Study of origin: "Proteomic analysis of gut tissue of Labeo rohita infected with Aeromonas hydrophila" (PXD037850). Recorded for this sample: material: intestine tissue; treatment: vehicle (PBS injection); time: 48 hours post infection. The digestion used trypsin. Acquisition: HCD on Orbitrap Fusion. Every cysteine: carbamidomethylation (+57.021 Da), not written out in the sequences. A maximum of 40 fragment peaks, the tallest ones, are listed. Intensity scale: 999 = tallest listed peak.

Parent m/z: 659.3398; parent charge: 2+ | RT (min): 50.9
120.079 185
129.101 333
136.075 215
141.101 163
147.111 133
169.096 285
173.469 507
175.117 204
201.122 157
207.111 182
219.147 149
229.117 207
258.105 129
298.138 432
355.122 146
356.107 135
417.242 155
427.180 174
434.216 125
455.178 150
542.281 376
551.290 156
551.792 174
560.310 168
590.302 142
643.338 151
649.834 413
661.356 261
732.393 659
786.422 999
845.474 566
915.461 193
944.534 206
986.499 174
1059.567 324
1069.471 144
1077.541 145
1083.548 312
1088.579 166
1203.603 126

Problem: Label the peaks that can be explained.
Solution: y1 +R = 175.12, y3 +VC = 434.22, y5 +GV = 590.30, y7 +PV = 786.42, y8 +E = 915.46, y9 +A = 986.50, y10 +P = 1083.55, y10++ = 542.28, a2 = 207.11, internal-PAE = 298.14, Y immonium = 136.08

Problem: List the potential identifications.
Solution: AYPAEPVGVVCR [probable]
Apparently also in the isolation window: QEDVIATANLSR (2+, m/z 658.84): b2 = 258.11, y5 = 560.31, y6 = 661.36, y7 = 732.39, y8 = 845.47, y10 = 1059.57